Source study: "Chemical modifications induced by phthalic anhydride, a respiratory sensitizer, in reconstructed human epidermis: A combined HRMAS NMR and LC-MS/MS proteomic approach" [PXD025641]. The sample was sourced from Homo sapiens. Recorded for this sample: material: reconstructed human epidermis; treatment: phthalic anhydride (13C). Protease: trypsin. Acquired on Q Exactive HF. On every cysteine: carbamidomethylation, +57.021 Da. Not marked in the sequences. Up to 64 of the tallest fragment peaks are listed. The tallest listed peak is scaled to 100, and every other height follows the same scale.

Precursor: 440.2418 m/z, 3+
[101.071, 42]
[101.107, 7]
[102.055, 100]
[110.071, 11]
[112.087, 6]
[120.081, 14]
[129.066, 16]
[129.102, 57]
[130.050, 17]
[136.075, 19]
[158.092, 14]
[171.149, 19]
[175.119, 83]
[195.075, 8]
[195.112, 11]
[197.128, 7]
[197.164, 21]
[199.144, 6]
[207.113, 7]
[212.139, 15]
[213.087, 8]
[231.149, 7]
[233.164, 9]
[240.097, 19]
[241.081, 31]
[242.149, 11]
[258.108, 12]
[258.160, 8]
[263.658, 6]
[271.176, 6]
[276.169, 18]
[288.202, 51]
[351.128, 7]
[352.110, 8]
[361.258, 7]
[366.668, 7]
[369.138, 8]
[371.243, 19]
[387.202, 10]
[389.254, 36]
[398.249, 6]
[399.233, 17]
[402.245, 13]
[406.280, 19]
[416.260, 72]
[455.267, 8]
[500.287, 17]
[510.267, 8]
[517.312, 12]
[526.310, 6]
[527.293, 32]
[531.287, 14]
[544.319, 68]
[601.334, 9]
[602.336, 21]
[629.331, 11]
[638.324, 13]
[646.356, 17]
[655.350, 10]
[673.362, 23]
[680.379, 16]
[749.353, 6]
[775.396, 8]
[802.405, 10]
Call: KFLQEEQQLR - very strong, 99%
PTMs: none
Elemental formula: C58H95N17O18
Calculated monoisotopic mass: 1317.7041 Da
Error: -0.4 ppm
Share of listed intensity explained: 63%
Cleavages seen: 8 of 9
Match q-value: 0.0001
Protein: Trichohyalin (TCHH, Q07283)
Protein's organism: Homo sapiens
Order not fixed by the main ion series: K1-F2
Fragment annotation: 101.07 Q immonium; 101.11 a1; 102.06 E immonium; 112.09 R-NH3 immonium; 120.08 F immonium; 158.09 y1-NH3; 175.12 y1; 240.10 QE-H2O internal; 242.15 LQ internal; 258.11 QE internal; 258.16 b2-H2O; 271.18 y2-NH3; 276.17 b2; 288.20 y2; 361.26 a3; 371.24 b3-H2O; 389.25 b3; 398.25 y3-H2O; 399.23 y3-NH3; 416.26 y3; 500.29 b4-NH3; 517.31 b4; 526.31 y4-H2O; 527.29 y4-NH3; 544.32 y4; 629.33 b5-NH3; 646.36 b5; 655.35 y5-H2O; 673.36 y5; 775.40 b6; 802.41 y6